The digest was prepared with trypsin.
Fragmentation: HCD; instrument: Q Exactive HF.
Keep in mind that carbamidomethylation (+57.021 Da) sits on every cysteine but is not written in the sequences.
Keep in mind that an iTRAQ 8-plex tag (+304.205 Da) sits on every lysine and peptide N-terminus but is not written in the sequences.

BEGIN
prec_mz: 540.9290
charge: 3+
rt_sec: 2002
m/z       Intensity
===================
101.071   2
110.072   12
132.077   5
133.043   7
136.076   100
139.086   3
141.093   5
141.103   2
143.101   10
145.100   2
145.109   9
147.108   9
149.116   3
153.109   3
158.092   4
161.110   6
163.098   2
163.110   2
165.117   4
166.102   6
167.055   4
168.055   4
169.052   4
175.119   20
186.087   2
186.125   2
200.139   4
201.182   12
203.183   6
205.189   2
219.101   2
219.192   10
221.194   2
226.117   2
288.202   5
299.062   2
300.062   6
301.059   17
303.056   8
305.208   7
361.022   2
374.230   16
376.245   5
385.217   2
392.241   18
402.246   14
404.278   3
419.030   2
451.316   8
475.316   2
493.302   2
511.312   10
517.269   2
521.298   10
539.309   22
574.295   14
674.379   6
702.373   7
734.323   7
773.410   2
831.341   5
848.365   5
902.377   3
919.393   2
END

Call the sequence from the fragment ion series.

For the precursor at m/z 540.9290 in charge state 3+, the neutral mass is 1619.765 Da.

Here is the y series, read from the C-terminus and starting from water plus a proton (19.018):
y1 175.119: +156.101 = R
y2 288.202: +113.083 = L/I
y3 402.246: +114.044 = N
y4 517.269: +115.023 = D
y5 574.295: +57.026 = G
y6 734.323: +160.028 = C(+57.02)
y7 848.365: +114.042 = N
y8 919.393: +71.028 = A
MH+ exceeds the last y ion by 701.38, corresponding to a gap that this step does not resolve

The b ions, taken from the N-terminus, build up from a proton (1.007):
b1 392.241: +391.234 = S with the terminal +304.21
b2 539.309: +147.068 = F
b3 702.373: +163.064 = Y
b4 773.410: +71.037 = A

With a calculated mass of 1619.767 Da, SFYANCGDNIR is the matched peptide. The masses do not tell L from I, so that choice is not read from the ladders.

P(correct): 99%
Matched peaks:
imm(Y)	136.076
b2	539.309
y1	175.119
b1	392.241
y5	574.295
y3	402.246
b2-H2O	521.298
a2	511.312
y6	734.323
b3	702.373
imm(C(cam))	133.043
a3	674.379
y7-NH3	831.341
y2	288.202
y7	848.365
y1-NH3	158.092
y8-NH3	902.377
y3-NH3	385.217
b4	773.410
y4	517.269
internal AN	186.087
y8	919.393